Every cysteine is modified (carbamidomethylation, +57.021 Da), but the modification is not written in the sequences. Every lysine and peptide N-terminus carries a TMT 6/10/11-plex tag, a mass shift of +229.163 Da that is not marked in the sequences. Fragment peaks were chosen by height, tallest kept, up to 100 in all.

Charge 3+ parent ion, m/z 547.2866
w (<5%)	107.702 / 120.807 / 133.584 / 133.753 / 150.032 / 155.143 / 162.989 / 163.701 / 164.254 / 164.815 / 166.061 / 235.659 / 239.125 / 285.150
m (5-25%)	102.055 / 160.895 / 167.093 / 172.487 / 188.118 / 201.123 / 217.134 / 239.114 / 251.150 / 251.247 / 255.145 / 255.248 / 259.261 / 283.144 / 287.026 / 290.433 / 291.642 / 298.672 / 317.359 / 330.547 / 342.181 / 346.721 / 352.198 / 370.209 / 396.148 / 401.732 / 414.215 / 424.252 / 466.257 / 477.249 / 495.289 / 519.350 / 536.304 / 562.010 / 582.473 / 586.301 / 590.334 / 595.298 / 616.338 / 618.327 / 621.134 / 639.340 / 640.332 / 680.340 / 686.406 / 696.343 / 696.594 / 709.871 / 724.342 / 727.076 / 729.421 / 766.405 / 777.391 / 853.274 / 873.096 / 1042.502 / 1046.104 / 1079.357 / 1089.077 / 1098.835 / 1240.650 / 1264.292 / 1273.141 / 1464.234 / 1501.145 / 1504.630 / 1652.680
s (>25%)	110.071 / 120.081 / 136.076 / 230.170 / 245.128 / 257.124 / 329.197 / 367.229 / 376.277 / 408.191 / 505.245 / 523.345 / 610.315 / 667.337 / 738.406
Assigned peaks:
imm. H	110.07
b5	667.34
whole tag	230.17
y2	257.12
imm. Y	136.08
b4	610.32
imm. F	120.08
internal PFY	408.19
internal PPFY	505.25
b1	367.23
a6	738.41
y2-18	239.11
b2	424.25
y1-18	102.06
internal PPF	342.18
y3	370.21
b3	495.29
internal PPFYI	618.33
y6	777.39
y3-18	352.20
y5	680.34
a5	639.34
b6	766.41
internal YIH	414.22
Rank 1: HGADGVPPFYIHT
Confidence in the match: 0.99
Modifications: only the fixed ones
Formula: C74[13C]4H111N18[15N]O20
Calculated monoisotopic mass: 1638.8357 Da
Precursor mass error: +1.4 ppm
Intensity explained: 51%
Backbone bonds with an ion: 10 of 12
Neutral mass: 1638.838 Da

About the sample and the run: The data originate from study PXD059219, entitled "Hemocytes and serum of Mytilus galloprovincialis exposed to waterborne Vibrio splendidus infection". Sample organism: Mytilus galloprovincialis. Mediterranean mussels were challenged with waterborne Vibrio splendidus for 24 hours and hemolymph proteomes were compared with unchallenged controls. Hemocytes and serum were analysed separately, each as a TMT 10-plex of 5 control and 5 infected pools, fractionated into 8 high-pH fractions. Digestion of the proteins employed trypsin. Instrument = LTQ Orbitrap Elite.